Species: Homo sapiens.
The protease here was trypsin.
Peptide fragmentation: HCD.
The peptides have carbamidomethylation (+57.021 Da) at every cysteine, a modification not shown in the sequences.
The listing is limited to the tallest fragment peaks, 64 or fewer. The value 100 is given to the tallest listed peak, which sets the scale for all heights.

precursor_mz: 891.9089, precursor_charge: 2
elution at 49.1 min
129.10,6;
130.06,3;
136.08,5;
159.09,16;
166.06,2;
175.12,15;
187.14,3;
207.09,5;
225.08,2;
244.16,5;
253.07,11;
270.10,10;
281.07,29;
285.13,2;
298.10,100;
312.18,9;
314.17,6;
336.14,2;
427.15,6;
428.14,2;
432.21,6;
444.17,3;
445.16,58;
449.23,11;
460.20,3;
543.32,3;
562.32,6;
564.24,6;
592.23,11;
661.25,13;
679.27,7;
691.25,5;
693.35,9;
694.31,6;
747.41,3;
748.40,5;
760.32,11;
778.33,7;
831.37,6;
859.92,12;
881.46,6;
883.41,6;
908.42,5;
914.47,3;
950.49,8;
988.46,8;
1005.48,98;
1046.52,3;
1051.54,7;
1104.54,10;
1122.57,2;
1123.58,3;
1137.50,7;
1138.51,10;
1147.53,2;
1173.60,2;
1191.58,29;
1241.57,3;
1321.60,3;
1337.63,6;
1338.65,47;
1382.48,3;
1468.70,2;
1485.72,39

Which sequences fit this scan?
1. CHFFSVPCWLHHR: very strong, 99%

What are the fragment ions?
mz,ion
175.12,y1
312.18,y2
449.23,y3
562.32,y4
748.40,y5
908.42,y6
1005.48,y7
1104.54,y8
1191.58,y9
1338.65,y10
1485.72,y11
298.10,b2
445.16,b3
592.23,b4
679.27,b5
778.33,b6
432.21,y3-NH3
988.46,y7-NH3
1468.70,y11-NH3
427.15,b3-H2O
661.25,b5-H2O
760.32,b6-H2O
270.10,a2
564.24,a4
285.13,int. HF
460.20,int. CWL
694.31,int. PCWLH
831.37,int. PCWLHH
159.09,W immonium

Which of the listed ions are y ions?
y1, y2, y3, y4, y5, y6, y7, y8, y9, y10 and y11.

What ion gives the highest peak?
m/z: 298.10 | Ion: b2 | Description: the first 2 residues (CH), charge 1+

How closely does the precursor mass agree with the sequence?
From the calculated m/z, 891.9088, an error of +0.1 ppm follows.